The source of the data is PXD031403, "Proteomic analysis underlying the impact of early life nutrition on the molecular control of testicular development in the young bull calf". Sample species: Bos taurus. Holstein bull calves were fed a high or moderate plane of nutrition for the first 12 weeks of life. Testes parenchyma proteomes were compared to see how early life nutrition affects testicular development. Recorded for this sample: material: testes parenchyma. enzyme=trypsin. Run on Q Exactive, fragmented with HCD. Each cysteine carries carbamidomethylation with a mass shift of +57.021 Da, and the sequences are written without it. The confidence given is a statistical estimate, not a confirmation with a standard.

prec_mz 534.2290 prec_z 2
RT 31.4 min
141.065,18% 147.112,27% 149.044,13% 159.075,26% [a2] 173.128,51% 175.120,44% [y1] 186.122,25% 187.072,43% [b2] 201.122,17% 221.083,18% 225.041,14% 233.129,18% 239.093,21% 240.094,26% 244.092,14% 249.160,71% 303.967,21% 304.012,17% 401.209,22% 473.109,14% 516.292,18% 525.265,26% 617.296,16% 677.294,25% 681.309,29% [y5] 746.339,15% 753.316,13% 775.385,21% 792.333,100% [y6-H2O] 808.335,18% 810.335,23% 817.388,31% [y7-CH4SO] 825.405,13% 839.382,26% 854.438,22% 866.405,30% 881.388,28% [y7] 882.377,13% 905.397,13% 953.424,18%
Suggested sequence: GEAEDM(ox)LMR
Estimated probability: 60%
Close rivals: GEAEDMLM(ox)R - 35%
These differ only in where the modification sits.
From protein: 1-phosphatidylinositol 4,5-bisphosphate phosphodiesterase gamma (PLCG2, A0AAA9S613); Taxon: Bos taurus; Observed mass: 1066.443 Da